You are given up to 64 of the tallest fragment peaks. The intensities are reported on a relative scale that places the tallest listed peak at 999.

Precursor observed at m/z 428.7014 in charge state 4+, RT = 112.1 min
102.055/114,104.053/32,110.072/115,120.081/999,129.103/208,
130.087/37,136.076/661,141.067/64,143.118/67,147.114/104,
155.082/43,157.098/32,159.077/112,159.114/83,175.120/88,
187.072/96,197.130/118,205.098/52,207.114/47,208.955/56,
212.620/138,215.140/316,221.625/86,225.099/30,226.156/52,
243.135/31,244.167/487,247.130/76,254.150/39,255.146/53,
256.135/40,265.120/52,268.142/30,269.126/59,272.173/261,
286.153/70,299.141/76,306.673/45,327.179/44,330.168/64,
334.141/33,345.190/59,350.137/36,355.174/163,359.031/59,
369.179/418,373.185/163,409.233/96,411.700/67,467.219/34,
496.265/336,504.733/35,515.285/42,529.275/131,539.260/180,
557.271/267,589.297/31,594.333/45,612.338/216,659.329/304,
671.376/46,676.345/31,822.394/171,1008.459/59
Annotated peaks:
* 175.120 = y1
* 272.173 = y2
* 409.233 = y3
* 496.265 = y4
* 659.329 = y5
* 330.168 = y5^2
* 822.394 = y6
* 411.700 = y6^2
* 1008.459 = y8
* 504.733 = y8^2
* 286.153 = b2
* 373.185 = b3
* 557.271 = b5
* 255.146 = y2-17
* 467.219 = y7-18^2
* 268.142 = b2-18
* 269.126 = b2-17
* 355.174 = b3-18
* 539.260 = b5-18
* 102.055 = a1
* 345.190 = a3
* 529.275 = a5
* 159.077 = int GE-28
* 187.072 = int GE
* 205.098 = int FG
* 225.099 = int SH
* 334.141 = int FGE
* 350.137 = int GEY
* 110.072 = Imm-H
* 120.081 = Imm-F
* 136.076 = Imm-Y
Candidate sequences:
#1 ERSPSFGEYYSHPR	0.99
Calculated mass: 1710.7750 Da | Error: +0.9 ppm | Intensity explained: 60% | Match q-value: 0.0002 | Measured neutral mass: 1710.776 Da | Residues the ladder does not order: E1-R2, P4-S5, G7-E8

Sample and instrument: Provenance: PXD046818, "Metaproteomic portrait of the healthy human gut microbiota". Sample details: organism: human gut metagenome; material: feces; clinical group: healthy. The digesting enzyme was trypsin. Spectra were acquired by HCD fragmentation; the instrument was orbitrap.